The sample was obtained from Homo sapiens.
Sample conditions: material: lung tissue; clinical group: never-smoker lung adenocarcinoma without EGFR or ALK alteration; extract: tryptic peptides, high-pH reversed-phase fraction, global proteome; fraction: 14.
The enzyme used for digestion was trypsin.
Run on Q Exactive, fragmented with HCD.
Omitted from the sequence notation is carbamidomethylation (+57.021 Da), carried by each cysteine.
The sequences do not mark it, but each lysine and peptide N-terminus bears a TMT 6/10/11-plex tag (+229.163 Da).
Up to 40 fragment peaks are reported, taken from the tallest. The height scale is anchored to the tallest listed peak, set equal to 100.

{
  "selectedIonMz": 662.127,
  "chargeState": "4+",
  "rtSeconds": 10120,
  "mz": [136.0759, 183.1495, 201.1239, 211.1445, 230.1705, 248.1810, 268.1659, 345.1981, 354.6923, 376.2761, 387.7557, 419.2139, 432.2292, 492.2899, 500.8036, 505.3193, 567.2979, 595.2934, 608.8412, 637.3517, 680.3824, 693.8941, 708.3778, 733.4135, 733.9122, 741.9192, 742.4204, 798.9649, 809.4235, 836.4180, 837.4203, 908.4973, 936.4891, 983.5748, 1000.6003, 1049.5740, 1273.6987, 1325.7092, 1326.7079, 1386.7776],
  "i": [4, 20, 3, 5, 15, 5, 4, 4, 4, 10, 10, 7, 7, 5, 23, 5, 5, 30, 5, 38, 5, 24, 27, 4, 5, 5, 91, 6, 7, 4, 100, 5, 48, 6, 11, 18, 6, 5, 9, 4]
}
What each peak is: 376.2761 y(1) +K, 505.3193 y(2) +E, 387.7557 y(4) 2+ +LR, 1000.6003 y(6) +PE, 500.8036 y(6) 2+, 608.8412 y(8) 2+ +SE, 1273.6987 y(9) +G, 637.3517 y(9) 2+, 1386.7776 y(10) +L, 693.8941 y(10) 2+, 742.4204 y(11) 2+ +P, 798.9649 y(12) 2+ +L, 345.1981 b(1) +D, 432.2292 b(2) +S, 595.2934 b(3) +Y, 708.3778 b(4) +I, 837.4203 b(5) +E, 936.4891 b(6) +V, 1049.5740 b(7) +L, 983.5748 y(6)-NH3, 492.2899 y(6)-NH3 2+, 733.4135 y(11)-H2O 2+, 733.9122 y(11)-NH3 2+, 567.2979 a(3), 680.3824 a(4), 809.4235 a(5), 908.4973 a(6), 183.1495 internal-LP-CO, 211.1445 internal-LP, 268.1659 internal-PLG, 136.0759 immonium Y, 230.1705 whole tag
Suggested sequence: DSYIEVLLPLGSEPELREK
Estimated probability: 99%
Theoretical neutral mass: 2644.4729 Da; Intensity explained: 93%; Bond coverage: 15 of 18; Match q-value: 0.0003; Protein match: Acyl-coenzyme A thioesterase 9, mitochondrial (ACOT9, Q9Y305); Protein positions: 85-103